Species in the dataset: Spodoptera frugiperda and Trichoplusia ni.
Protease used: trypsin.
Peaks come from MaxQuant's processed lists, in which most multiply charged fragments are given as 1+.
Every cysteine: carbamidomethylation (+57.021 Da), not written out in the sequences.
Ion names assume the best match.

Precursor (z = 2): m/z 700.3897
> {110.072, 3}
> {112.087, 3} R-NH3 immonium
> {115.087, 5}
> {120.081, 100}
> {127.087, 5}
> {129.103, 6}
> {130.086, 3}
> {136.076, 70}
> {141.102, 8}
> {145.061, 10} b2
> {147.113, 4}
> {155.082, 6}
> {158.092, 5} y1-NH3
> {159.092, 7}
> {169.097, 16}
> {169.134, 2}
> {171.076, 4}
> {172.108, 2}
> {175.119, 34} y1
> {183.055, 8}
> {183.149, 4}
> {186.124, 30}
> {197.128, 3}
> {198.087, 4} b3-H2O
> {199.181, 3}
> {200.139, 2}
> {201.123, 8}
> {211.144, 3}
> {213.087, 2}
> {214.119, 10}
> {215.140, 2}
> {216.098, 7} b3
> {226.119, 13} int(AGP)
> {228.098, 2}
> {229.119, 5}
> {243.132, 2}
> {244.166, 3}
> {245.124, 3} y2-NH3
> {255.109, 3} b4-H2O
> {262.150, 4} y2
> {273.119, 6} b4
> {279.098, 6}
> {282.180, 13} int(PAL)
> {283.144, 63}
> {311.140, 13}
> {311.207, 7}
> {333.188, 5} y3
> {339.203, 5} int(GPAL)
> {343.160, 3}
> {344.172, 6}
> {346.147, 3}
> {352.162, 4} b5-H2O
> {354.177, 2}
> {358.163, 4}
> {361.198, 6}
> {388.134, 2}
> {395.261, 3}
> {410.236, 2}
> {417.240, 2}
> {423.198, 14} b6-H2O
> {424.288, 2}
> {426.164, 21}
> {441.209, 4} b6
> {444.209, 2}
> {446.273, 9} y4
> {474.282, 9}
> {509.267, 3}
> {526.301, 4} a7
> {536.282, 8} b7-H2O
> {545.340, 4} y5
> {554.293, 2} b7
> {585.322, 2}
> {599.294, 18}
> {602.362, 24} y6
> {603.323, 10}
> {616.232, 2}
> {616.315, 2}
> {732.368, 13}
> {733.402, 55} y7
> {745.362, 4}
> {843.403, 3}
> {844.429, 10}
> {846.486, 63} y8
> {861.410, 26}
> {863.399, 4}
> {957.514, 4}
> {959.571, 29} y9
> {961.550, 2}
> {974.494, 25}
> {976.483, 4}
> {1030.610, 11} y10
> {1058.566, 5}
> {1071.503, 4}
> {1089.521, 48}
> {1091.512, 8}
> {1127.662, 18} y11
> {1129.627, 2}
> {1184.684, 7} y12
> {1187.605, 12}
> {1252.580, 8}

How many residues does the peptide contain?
A total of 15 residues.

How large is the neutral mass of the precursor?
1398.765 Da, found by subtracting 1.00728 from the m/z and multiplying the difference by 2.

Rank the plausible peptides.
  SGAGPALLMGVLASR - near certain